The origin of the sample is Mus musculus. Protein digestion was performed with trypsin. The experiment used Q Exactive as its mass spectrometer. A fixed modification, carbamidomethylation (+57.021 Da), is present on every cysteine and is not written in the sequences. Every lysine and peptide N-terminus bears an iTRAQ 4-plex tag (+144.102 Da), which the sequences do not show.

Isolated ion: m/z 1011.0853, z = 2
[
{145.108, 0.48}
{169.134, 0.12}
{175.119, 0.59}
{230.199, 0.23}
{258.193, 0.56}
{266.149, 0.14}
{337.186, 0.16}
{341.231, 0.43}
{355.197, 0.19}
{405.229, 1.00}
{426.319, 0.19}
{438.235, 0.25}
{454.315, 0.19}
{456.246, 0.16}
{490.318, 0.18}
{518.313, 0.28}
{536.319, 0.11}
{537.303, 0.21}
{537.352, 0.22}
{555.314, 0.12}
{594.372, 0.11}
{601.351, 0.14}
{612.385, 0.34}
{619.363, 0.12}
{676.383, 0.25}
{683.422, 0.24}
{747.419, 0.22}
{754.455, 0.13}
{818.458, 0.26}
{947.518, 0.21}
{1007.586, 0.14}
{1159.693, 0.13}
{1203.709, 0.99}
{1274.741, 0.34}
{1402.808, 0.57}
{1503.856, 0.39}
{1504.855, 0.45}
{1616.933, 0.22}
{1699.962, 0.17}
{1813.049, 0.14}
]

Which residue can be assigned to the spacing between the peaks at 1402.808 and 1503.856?
A gap of 101.048 fits threonine (T), residue mass 101.048.

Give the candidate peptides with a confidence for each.
LM[+15.9949]ITGAAPVSATVLTFLR (firm)

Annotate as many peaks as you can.
145.108 cleaved tag, 175.119 y1+, 230.199 a1+, 258.193 b1+, 341.231 b2-CH4SO+, 355.197 internal APVS, 405.229 b2+, 454.315 b3-CH4SO+, 456.246 internal PVSAT, 490.318 a3+, 518.313 b3+, 536.319 y4+, 555.314 internal PVSATV, 601.351 b4-H2O+, 612.385 b5-CH4SO+, 619.363 b4+, 676.383 b5+, 683.422 b6-CH4SO+, 747.419 b6+, 754.455 b7-CH4SO+, 818.458 b7+, 1007.586 y9+, 1203.709 y11+, 1274.741 y12+, 1402.808 y14+, 1503.856 y15+, 1504.855 y15+ M+1, 1616.933 y16+

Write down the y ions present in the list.
y1, y4, y9, y11, y12, y14, y15 and y16.

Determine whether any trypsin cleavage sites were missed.
Missed sites: 0.